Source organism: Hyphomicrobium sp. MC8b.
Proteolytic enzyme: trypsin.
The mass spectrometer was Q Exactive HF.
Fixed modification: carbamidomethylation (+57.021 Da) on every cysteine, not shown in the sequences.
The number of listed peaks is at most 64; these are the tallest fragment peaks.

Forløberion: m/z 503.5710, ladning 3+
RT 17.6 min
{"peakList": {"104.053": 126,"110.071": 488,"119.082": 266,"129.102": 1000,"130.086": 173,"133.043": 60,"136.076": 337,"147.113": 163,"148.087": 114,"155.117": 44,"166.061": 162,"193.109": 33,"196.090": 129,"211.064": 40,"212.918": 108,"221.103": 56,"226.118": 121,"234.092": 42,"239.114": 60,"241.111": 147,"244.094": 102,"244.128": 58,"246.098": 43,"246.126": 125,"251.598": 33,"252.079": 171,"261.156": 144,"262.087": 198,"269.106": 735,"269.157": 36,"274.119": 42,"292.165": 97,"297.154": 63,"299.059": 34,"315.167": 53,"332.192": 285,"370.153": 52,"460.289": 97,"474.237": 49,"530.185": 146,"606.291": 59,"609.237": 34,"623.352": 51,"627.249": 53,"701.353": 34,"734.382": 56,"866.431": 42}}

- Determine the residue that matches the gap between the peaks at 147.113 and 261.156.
  They sit 114.043 apart, and that matches asparagine (N) (residue mass 114.043).

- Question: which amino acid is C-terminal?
  It is lysine (K).

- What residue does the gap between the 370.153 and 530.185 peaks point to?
  Observed 160.032, residue mass 160.031, matched to cysteine (C) with carbamidomethylation.

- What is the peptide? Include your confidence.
  MHTCLDQYKANK (confident)

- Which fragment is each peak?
  immonium M = 104.05, immonium H = 110.07, y1-H2O = 129.10, y1-NH3 = 130.09, immonium C(cam) = 133.04, immonium Y = 136.08, y1 = 147.11, int. HT-H2O = 221.10, int. TC-CO = 234.09, int. HT = 239.11, a2 = 241.11, int. DQ = 244.09, y2-NH3 = 244.13, int. CL-CO = 246.13, y2 = 261.16, int. TC = 262.09, b2 = 269.11, int. CL = 274.12, int. YK = 292.17, y3-NH3 = 315.17, y3 = 332.19, b3 = 370.15, y4 = 460.29, b4 = 530.19, y5 = 623.35, y6-NH3 = 734.38, y7 = 866.43